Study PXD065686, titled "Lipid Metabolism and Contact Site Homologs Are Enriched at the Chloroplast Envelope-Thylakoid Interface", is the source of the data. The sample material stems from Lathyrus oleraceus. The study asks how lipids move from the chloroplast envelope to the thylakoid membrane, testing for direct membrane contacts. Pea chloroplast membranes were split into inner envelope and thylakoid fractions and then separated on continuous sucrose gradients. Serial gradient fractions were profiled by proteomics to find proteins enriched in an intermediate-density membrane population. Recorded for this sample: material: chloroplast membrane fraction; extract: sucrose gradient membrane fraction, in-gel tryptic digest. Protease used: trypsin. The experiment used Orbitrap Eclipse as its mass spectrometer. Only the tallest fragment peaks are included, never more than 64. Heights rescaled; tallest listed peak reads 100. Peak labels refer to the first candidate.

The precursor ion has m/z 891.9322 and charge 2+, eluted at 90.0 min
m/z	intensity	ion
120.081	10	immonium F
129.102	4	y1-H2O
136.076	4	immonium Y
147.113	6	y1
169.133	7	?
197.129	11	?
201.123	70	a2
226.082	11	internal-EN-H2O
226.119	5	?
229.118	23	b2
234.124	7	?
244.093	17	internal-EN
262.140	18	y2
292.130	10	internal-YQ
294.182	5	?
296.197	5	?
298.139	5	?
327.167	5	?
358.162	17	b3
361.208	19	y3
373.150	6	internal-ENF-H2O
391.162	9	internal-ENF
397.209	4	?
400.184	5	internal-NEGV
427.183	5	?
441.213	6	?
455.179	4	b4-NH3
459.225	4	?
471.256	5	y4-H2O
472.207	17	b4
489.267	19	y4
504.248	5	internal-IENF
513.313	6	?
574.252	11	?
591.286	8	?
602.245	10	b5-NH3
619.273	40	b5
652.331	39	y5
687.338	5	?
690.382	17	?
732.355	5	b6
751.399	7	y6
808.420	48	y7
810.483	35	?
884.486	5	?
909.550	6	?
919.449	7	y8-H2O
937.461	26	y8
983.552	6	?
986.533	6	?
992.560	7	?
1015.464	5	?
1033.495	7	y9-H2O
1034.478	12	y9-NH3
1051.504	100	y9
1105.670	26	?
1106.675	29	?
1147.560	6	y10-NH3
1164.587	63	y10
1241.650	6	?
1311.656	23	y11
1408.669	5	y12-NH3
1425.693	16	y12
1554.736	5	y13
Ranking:
  DIENFINEGVYQVDK (99%)
Mods: none
Monoisotopic mass: 1781.8472 Da
Error: +1.5 ppm
Intensity explained: 74%
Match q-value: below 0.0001
Order not shown by the fragments: D1-I2